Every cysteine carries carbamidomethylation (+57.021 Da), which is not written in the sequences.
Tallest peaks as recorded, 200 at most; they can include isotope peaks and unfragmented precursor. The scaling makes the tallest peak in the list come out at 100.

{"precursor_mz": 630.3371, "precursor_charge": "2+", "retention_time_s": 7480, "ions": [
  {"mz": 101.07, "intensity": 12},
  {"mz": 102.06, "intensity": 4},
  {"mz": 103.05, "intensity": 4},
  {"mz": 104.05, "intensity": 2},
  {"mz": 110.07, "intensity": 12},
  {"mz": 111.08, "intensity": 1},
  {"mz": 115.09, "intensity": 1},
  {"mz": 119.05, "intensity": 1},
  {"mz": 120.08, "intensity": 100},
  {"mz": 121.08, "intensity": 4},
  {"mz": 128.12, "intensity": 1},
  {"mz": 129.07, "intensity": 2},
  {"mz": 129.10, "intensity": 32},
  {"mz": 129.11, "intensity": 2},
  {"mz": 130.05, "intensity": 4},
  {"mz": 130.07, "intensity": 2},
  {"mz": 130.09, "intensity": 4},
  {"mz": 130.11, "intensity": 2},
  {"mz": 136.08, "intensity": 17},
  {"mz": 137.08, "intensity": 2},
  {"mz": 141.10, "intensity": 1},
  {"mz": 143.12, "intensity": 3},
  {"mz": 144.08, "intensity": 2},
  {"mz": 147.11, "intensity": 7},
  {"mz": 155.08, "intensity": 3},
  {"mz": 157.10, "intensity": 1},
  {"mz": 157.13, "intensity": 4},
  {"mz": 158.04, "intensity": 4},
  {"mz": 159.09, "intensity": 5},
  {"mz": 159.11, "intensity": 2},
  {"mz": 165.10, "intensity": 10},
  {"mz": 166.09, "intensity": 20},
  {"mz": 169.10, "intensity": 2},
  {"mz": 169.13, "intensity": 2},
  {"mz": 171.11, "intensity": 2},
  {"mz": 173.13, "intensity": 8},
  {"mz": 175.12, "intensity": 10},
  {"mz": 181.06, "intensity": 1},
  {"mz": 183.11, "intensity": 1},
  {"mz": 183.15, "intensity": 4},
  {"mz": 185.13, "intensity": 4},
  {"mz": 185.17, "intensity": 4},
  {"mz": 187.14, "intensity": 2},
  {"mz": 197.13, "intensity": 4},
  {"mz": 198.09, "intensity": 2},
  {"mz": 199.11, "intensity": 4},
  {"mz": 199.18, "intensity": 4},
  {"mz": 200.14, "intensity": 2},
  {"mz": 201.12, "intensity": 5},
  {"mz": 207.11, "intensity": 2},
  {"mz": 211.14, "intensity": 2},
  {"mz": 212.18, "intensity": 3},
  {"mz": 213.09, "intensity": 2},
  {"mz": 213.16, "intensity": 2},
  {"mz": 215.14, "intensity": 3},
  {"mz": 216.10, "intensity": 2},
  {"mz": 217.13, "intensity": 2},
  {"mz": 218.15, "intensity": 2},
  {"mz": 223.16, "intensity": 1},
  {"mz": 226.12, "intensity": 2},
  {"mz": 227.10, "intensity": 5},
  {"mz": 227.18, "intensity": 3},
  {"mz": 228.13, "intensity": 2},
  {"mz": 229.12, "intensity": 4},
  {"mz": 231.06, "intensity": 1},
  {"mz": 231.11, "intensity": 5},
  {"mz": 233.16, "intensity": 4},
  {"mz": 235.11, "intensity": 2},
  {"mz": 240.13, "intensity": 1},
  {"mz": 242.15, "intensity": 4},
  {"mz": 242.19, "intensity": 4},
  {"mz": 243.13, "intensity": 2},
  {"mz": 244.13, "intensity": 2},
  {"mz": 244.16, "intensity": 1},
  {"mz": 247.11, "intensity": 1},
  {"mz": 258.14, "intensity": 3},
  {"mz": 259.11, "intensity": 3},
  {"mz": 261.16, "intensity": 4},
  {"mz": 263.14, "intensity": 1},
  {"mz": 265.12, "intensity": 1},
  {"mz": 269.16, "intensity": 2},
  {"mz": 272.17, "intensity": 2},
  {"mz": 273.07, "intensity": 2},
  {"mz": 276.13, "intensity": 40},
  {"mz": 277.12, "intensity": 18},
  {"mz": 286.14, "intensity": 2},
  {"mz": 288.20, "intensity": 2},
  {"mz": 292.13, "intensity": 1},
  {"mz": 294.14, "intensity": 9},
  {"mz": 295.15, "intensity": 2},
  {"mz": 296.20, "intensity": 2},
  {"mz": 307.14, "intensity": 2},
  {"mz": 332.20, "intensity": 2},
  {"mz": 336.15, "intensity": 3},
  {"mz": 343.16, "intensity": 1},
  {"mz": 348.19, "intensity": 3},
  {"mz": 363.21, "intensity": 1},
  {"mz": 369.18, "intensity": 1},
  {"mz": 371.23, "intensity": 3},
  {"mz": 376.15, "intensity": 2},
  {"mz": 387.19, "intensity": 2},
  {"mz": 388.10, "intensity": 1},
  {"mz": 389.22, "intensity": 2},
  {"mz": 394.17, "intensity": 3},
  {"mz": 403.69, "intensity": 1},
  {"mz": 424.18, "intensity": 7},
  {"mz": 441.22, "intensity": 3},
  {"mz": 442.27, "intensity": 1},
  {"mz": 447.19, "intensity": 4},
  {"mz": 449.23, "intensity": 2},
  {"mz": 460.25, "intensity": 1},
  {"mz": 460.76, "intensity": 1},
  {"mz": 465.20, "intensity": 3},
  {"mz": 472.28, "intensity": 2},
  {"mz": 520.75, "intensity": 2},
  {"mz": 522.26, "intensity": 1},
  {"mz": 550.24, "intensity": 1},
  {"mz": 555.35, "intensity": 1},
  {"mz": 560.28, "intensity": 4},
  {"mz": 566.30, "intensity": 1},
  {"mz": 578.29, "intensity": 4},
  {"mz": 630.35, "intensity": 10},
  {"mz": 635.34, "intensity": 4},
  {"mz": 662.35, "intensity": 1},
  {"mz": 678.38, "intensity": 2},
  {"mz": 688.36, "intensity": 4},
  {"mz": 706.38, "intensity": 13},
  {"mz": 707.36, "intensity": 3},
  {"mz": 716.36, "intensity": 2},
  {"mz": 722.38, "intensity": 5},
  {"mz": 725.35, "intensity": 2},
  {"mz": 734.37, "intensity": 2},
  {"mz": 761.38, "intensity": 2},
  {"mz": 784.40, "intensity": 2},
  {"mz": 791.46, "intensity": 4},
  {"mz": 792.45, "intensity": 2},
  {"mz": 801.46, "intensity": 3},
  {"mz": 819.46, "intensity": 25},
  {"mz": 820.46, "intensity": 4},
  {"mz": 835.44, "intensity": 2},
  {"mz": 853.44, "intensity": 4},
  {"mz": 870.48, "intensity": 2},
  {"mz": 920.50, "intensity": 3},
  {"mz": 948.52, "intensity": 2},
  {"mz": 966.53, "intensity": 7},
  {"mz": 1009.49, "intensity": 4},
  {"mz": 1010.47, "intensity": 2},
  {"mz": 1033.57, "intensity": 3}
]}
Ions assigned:
120.08: Imm-F
276.13: y2-H2O
819.46: b7
166.09: y1
277.12: y2-NH3
136.08: Imm-Y
706.38: b6
101.07: Imm-Q
294.14: y2
424.18: y3-NH3
966.53: b8
242.19: b2
102.06: Imm-E
233.16: internal-LF-CO
688.36: b6-H2O
185.13: internal-AL
820.46: b7 iso1
635.34: b5
157.13: internal-AL-CO
261.16: internal-LF
121.08: Imm-F iso1
371.23: b3
465.20: internal-ETYA
258.14: internal-KE
348.19: internal-YAL
801.46: b7-H2O
441.22: y3
336.15: internal-TYA
472.28: b4
948.52: b8-H2O
207.11: internal-YA-CO
235.11: internal-YA
678.38: a6
295.15: y2 iso1
137.08: Imm-Y iso1
332.20: internal-ALF
247.11: internal-TY-H2O
240.13: internal-KE-H2O
460.25: internal-ALFQ
522.26: internal-KETY
265.12: internal-TY
Top candidate: LKETYALFQF, 99%
Precursor mass error: -0.1 ppm | Bond coverage: 8 of 9 | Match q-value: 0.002 | Protein: Spectrin alpha chain, erythrocytic 1 (Spta1, P08032) | Protein positions: 1707-1716 | Species: Mus musculus | Measured neutral mass: 1258.660 Da

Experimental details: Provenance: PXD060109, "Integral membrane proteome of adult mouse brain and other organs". Sampled organism(s): Mus musculus. Sample conditions: genotype: wild type; material: spleen; extract: integral membrane fraction (carbonate-extracted); time: adult. The proteins were cleaved with trypsin.